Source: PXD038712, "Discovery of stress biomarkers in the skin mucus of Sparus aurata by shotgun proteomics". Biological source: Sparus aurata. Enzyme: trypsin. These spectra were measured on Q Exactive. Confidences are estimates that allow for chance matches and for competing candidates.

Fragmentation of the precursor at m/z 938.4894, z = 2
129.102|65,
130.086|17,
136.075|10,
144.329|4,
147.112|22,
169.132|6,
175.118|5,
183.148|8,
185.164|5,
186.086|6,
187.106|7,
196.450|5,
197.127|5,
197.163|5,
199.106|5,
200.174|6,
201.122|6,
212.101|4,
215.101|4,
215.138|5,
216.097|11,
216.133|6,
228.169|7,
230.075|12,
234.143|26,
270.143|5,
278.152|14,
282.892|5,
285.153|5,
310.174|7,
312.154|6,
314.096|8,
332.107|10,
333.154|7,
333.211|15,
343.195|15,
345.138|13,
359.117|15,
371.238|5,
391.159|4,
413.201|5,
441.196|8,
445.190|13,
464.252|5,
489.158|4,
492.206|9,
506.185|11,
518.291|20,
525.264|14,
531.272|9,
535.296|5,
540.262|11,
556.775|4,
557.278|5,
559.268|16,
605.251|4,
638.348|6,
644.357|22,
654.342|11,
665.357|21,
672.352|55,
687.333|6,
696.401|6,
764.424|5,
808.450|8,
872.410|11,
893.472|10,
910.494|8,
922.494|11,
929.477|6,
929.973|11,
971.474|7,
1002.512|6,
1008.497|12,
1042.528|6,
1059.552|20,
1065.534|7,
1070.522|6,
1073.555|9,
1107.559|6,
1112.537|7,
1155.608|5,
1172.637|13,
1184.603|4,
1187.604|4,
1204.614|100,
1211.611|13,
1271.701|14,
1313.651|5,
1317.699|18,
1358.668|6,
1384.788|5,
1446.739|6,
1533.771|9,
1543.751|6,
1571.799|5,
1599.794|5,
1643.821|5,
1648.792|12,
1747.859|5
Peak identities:
| m/z | ion |
|---|---|
| 129.102 | y1-H2O |
| 130.086 | y1-NH3 |
| 147.112 | y1 |
| 169.132 | internal-PV-CO |
| 186.086 | internal-GQ |
| 187.106 | internal-VS |
| 197.127 | internal-PV |
| 200.174 | a2 |
| 215.101 | internal-VD |
| 216.133 | y2-H2O |
| 228.169 | b2 |
| 234.143 | y2 |
| 285.153 | internal-GQV |
| 312.154 | internal-PVD |
| 314.096 | internal-DSE-H2O |
| 332.107 | internal-DSE |
| 333.154 | internal-FGQ |
| 333.211 | y3 |
| 343.195 | b3 |
| 413.201 | b4-NH3 |
| 441.196 | internal-PVDE |
| 445.190 | internal-DSEL |
| 518.291 | y5 |
| 531.272 | a5 |
| 540.262 | internal-PVDEV |
| 556.775 | b10²⁺ |
| 557.278 | b10²⁺ M+1 |
| 559.268 | b5 |
| 644.357 | a6 |
| 654.342 | b6-H2O |
| 665.357 | y6 |
| 672.352 | b6 |
| 687.333 | internal-PVDEVF |
| 764.424 | y7 |
| 893.472 | y8 |
| 929.477 | parent-H2O²⁺ |
| 929.973 | parent-NH3²⁺ |
| 1008.497 | y9 |
| 1107.559 | y10 |
| 1112.537 | b10 |
| 1204.614 | y11 |
| 1211.611 | b11 |
| 1317.699 | y12 |
| 1358.668 | b12 |
| 1446.739 | y13 |
| 1533.771 | y14 |
| 1543.751 | b14 |
| 1648.792 | y15 |
| 1747.859 | y16 |
Candidates, best first:
* KVDSELPVDEVFGQVSK	99%
Modifications: none
Calculated monoisotopic mass: 1874.9626 Da
Error: +0.9 ppm
Backbone bonds with an ion: 15 of 16
Organism: Sparus aurata
Precursor neutral mass: 1874.964 Da
Residues whose order the peaks leave open: G13-Q14